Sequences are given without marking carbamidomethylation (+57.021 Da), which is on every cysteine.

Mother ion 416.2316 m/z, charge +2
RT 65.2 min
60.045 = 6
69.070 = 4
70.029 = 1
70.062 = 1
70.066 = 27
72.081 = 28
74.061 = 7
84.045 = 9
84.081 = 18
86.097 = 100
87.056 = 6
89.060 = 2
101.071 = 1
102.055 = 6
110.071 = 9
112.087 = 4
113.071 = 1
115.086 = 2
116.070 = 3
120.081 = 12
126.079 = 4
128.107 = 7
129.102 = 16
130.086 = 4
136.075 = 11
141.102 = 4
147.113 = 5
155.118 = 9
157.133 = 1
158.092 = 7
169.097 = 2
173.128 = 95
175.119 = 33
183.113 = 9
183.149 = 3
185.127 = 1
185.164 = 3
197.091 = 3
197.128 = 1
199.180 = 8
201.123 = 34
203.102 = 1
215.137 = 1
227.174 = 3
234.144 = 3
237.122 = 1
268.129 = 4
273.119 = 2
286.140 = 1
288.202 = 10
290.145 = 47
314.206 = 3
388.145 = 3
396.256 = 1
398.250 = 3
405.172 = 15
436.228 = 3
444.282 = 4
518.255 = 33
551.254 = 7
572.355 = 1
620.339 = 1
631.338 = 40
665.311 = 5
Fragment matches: 60.045 is a1, 86.097 is L/I immonium, 112.087 is R-NH3 immonium, 158.092 is y1-NH3, 173.128 is a2, 175.119 is y1, 183.113 is b2-H2O, 199.180 is internal-LI-CO, 201.123 is b2, 227.174 is internal-LI, 273.119 is y2-NH3, 290.145 is y2, 314.206 is b3, 388.145 is y3-NH3, 405.172 is y3, 518.255 is y4, 631.338 is y5
Interpretation: SLILDDR (near certain, 99%)
Modified residues: none
Formula: C35H62N10O13
Precursor mass error: -1.4 ppm
Share of listed intensity explained: 63%
Species: Mus musculus
Precursor neutral mass: 830.449 Da
Order not fixed by the main ion series: S1-L2

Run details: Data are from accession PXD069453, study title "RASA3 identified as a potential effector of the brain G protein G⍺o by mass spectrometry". Organism of origin: Mus musculus. Sample conditions: material: whole brain lysate immunoprecipitate; treatment: control IgG IP; extract: gel plug in-gel tryptic digest. The digestion used trypsin. These spectra were measured on Q Exactive Plus.